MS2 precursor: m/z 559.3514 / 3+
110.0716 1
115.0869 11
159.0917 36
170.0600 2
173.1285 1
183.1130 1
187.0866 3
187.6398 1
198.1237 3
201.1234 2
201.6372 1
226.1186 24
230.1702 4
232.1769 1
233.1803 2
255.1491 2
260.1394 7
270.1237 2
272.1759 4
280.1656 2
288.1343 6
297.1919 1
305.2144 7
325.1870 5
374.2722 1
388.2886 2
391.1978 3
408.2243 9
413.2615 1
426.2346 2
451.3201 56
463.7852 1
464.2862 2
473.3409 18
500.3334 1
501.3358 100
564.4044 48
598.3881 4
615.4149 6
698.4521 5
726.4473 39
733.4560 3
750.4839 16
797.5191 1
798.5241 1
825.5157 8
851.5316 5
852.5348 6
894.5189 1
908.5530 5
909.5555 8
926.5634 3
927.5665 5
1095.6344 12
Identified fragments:
451.3201: y1
564.4044: y2
750.4839: y3
851.5316: y4
501.3358: b2
598.3881: b3
726.4473: b4
825.5157: b5
926.5634: b6
733.4560: y3-NH3
908.5530: b6-H2O
374.2722: a1
473.3409: a2
698.4521: a4
797.5191: a5
173.1285: VT-CO internal
183.1130: VT-H2O internal
198.1237: PQ-CO internal
201.1234: VT internal
226.1186: PQ internal
260.1394: TW-CO internal
270.1237: TW-H2O internal
288.1343: TW internal
325.1870: VPQ internal
426.2346: PQVT internal
159.0917: Imm-W
305.2144: whole tag
Top hit: (tmtpro)-PVPQVTWIK(tmtpro)
Confidence in the match: almost certain, 99%
Other contenders: -
Formula: C68[13C]14H132N14[15N]4O18 | Intensity explained: 82% | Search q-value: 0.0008 | Residues the ladder does not order: P1-V2

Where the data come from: Species sampled: Python bivittatus. The sample: material: heart ventricle tissue; mixed: pooled feeding timepoints (TMT multiplex). Enzyme used for proteolysis: trypsin. These spectra were measured on Q Exactive HF-X. The software merged each recognised isotope cluster into one peak at charge 1.